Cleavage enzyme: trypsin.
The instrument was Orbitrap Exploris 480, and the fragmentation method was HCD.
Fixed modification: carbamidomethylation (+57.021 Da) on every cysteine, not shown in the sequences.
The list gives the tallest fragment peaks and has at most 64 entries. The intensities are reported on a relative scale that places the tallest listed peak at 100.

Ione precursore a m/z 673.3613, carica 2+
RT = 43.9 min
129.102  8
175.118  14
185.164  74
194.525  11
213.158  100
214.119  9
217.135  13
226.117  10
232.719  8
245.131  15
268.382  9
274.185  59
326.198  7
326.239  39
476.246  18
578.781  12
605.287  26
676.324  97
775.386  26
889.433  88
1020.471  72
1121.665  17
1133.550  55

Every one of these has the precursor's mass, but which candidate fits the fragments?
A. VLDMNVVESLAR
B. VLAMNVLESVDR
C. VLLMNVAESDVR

The answer is VLLMNVAESDVR, option C.

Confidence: 0.99
Fragment ions: 213.16 b2, 676.32 y6, 889.43 y8, 185.16 a2, 1020.47 y9, 274.19 y2, 1133.55 y10, 326.24 b3, 775.39 y7, 605.29 y5, 476.25 y4, 245.13 internal LM, 175.12 y1, 217.14 internal LM-CO, 214.12 internal NV